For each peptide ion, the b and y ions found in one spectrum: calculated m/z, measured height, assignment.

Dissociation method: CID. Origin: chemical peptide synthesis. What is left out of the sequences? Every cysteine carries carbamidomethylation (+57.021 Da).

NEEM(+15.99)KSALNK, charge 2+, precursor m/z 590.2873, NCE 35
244.09  55% b2
261.16  54% y2
266.66  1% y5++
324.64  1% b5++
330.71  3% y6++
368.15  2% b6++
373.14  39% b3
374.24  38% y3
404.22  18% y7++
445.28  39% y4
460.21  72% b8++
468.74  52% y8++
517.23  14% b9++
520.17  35% b4
532.31  100% y5
533.27  87% y9++
648.27  12% b5
660.40  43% y6
735.30  16% b6
806.33  27% b7
807.44  87% y7
919.42  63% b8
936.48  81% y8
1033.46  39% b9
1065.52  2% y9

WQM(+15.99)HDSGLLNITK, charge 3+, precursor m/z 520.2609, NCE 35
147.11  2% y1
181.13  1% y3++
238.15  2% y4++
248.16  13% y2
294.69  20% y5++
300.12  6% b4++
315.15  11% b2
351.23  7% y6++
357.64  21% b5++
361.24  16% y3
401.15  17% b6++
423.26  9% y8++
462.18  3% b3
475.29  66% y4
480.77  14% y9++
486.21  15% b8++
542.75  12% b9++
549.30  11% y10++
588.37  100% y5
599.24  22% b4
599.77  22% b10++
622.82  88% y11++
656.31  21% b11++
686.85  22% y12++
701.46  13% y6
706.84  27% b12++
714.27  11% b5
758.48  33% y7
801.30  2% b6
845.51  26% y8
858.32  5% b7
960.54  6% y9
971.40  6% b8
1084.49  2% b9
1097.59  1% y10
1198.53  1% b10

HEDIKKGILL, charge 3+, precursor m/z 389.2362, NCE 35
132.10  10% y1
134.06  1% b2++
245.19  5% y2
248.11  1% b4++
267.11  5% b2
272.20  1% y5++
312.16  1% b5++
336.24  26% y6++
358.27  1% y3
376.21  2% b6++
382.14  82% b3
392.79  100% y7++
404.72  1% b7++
415.29  1% y4
450.30  1% y8++
461.26  7% b8++
495.22  4% b4
514.82  2% y9++
517.80  89% b9++
543.39  13% y5
623.31  2% b5
671.48  7% y6
751.41  1% b6
784.57  1% y7
808.43  1% b7
899.59  1% y8
921.52  1% b8

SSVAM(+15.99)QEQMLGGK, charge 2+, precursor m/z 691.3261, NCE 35
204.13  4% y2
261.16  62% y3
274.14  9% b3
317.17  1% y6++
345.18  15% b4
374.24  42% y4
381.69  1% y7++
492.21  11% b5
505.28  41% y5
519.24  29% y9++
554.76  66% y10++
604.29  100% y11++
620.27  15% b6
633.34  42% y6
647.81  32% y12++
749.31  16% b7
762.38  47% y7
877.37  18% b8
890.44  66% y8
1008.41  28% b9
1037.48  72% y9
1108.51  67% y10
1121.50  59% b10
1178.52  14% b11
1207.58  4% y11
1235.54  19% b12

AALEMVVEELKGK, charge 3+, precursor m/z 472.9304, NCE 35
143.08  3% b2
147.11  1% y1
166.62  1% y3++
204.13  1% y2
223.16  1% y4++
256.17  2% b3
287.68  1% y5++
332.23  1% y3
352.20  1% y6++
385.21  1% b4
401.74  1% y7++
445.31  1% y4
451.27  2% y8++
516.25  1% b5
516.79  10% y9++
574.36  1% y5
581.31  22% y10++
607.33  1% b11++
615.32  1% b6
637.85  100% y11++
673.37  7% y12++
703.40  1% y6
714.39  1% b7
802.47  1% y7
843.43  1% b8
901.54  1% y8
972.47  1% b9
1032.58  1% y9
1085.55  1% b10

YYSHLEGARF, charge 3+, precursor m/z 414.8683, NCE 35
166.09  4% y1
197.12  1% y3++
290.15  1% y5++
322.19  1% y2
327.13  11% b2
332.66  3% b5++
346.69  4% y6++
393.22  3% y3
397.18  10% b6++
415.22  1% y7++
450.25  15% y4
458.74  100% y8++
461.21  1% b8++
539.26  6% b9++
540.27  55% y9++
551.22  4% b4
579.29  8% y5
664.31  2% b5
692.37  6% y6
793.35  1% b6
829.43  1% y7

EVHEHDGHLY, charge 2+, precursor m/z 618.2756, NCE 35
182.08  1% y1
229.12  1% b2
295.17  13% y2
316.64  1% b5++
366.18  8% b3
432.22  2% y3
435.69  1% y7++
471.20  55% b8++
489.25  15% y4
495.22  11% b4
504.22  45% y8++
527.74  100% b9++
553.75  18% y9++
604.27  9% y5
632.28  4% b5
741.33  18% y6
747.31  14% b6
804.33  3% b7
870.37  12% y7
941.39  17% b8
1007.43  4% y8
1054.47  1% b9

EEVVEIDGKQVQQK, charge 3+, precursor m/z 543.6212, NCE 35
202.12  1% y3++
251.65  1% y4++
259.09  1% b2
275.17  1% y2
315.68  1% y5++
358.16  1% b3
379.73  1% y6++
403.23  1% y3
408.24  3% y7++
457.23  1% b4
465.75  12% y8++
500.25  1% b9++
502.30  1% y4
522.30  24% y9++
564.28  1% b10++
586.27  1% b5
586.82  100% y10++
630.36  1% y5
636.35  26% y11++
677.85  1% b12++
685.89  12% y12++
699.36  1% b6
741.88  1% b13++
750.41  1% y13++
758.45  1% y6
814.38  1% b7
815.47  1% y7
871.40  1% b8
930.50  1% y8

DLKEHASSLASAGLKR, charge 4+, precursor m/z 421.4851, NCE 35
139.44  1% y3+++
158.44  1% y4+++
175.12  6% y1
179.11  1% b3++
182.12  1% y5+++
208.44  1% b5+++
211.13  1% y6+++
229.12  9% b2
232.12  2% b6+++
234.81  4% y7+++
237.16  8% y4++
261.13  1% b7+++
272.51  7% y8+++
272.68  7% y5++
290.14  5% b8+++
301.52  1% y9+++
303.21  9% y2
312.16  22% b5++
316.20  8% y6++
327.84  2% b9+++
330.53  1% y10+++
347.68  22% b6++
351.52  17% b10+++
351.72  17% y7++
354.21  4% y11+++
357.21  3% b3
391.20  11% b7++
399.89  15% y12+++
408.26  25% y8++
416.30  6% y3
442.91  9% y13+++
451.77  39% y9++
460.91  2% b14+++
473.32  23% y4
485.61  100% y14+++
491.25  6% b9++
495.29  72% y10++
503.61  5% b15+++
523.30  9% y15+++
526.77  5% b10++
530.81  42% y11++
544.36  10% y5
570.29  3% b11++
599.34  4% y12++
623.31  14% b5
631.39  10% y6
634.32  3% b13++
663.86  5% y13++
690.86  1% b14++
694.35  1% b6
702.43  8% y7
727.91  1% y14++
754.91  1% b15++
781.38  1% b7
784.45  1% y15++
815.51  1% y8
868.42  1% b8
902.54  1% y9
989.57  1% y10
1060.61  1% y11
1267.63  1% b13

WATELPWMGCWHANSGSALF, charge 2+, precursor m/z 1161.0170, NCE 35
359.17  1% b3
437.24  1% y4
488.21  2% b4
494.26  1% y5
545.26  1% y10++
581.29  1% y6
601.30  12% b5
653.79  1% y12++
695.34  1% y7
698.35  1% b6
719.31  1% y13++
766.37  2% y8
778.33  3% b12++
812.35  1% y14++
860.87  10% y15++
870.87  1% b14++
884.43  6% b7
903.43  8% y9
914.39  3% b15++
917.41  8% y16++
942.90  1% b16++
1015.47  12% b8
1021.94  32% b18++
1032.46  14% y18++
1067.98  1% y19++
1072.49  4% b9
1078.48  59% b19++
1089.51  5% y10
1232.52  3% b10
1249.54  3% y11
1306.56  33% y12
1418.60  4% b11
1437.60  13% y13
1555.66  12% b12
1623.68  5% y14
1626.70  4% b13
1720.74  100% y15
1740.74  6% b14
1827.77  3% b15
1833.82  8% y16
1884.79  2% b16
1962.86  1% y17
1971.83  1% b17

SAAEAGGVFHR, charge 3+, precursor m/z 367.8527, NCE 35
156.59  1% y2++
159.08  11% b2
175.12  1% y1
230.11  2% b3
230.13  2% y3++
279.66  1% y4++
308.17  1% y5++
312.18  1% y2
336.68  3% y6++
359.16  2% b4
372.20  2% y7++
430.19  1% b5
436.72  7% y8++
459.25  3% y3
464.22  1% b10++
472.24  100% y9++
487.21  1% b6
507.76  2% y10++
544.24  1% b7
558.31  1% y4
615.34  1% y5
643.30  1% b8
672.36  1% y6
743.39  1% y7
790.37  1% b9
872.44  1% y8

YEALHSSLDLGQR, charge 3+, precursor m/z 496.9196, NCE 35
175.12  1% y1
180.60  1% y3++
237.15  2% y4++
293.11  14% b2
294.66  1% y5++
303.18  2% y2
307.65  2% b5++
351.17  2% b6++
351.20  2% y6++
360.20  23% y3
364.15  2% b3
394.68  2% b7++
394.72  2% y7++
438.23  2% y8++
451.22  5% b8++
473.28  13% y4
477.23  1% b4
506.76  7% y9++
508.74  10% b9++
563.30  6% y10++
565.28  8% b10++
588.31  15% y5
593.79  1% b11++
598.82  100% y11++
614.29  2% b5
657.82  1% b12++
663.34  10% y12++
701.33  3% b6
701.39  3% y6
788.36  4% b7
788.43  4% y7
875.46  3% y8
901.44  2% b8
1012.52  1% y9
1016.47  4% b9
1129.55  1% b10
1186.57  1% b11

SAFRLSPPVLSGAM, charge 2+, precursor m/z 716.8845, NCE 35
221.10  1% y2
278.12  1% y3
306.14  1% b3
365.15  5% y4
380.21  1% b7++
462.25  1% b4
478.23  11% y5
478.27  11% b9++
534.81  4% b10++
564.32  1% y11++
575.33  5% b5
577.30  1% y6
578.33  11% b11++
606.84  14% b12++
637.85  1% y12++
642.36  100% b13++
662.36  50% b6
673.37  1% y13++
674.35  3% y7
759.41  2% b7
771.41  53% y8
856.47  1% b8
858.44  4% y9
955.54  21% b9
971.52  1% y10
1068.62  18% b10
1127.62  1% y11
1155.65  7% b11
1212.67  2% b12
1274.69  1% y12
1283.71  1% b13
1345.73  1% y13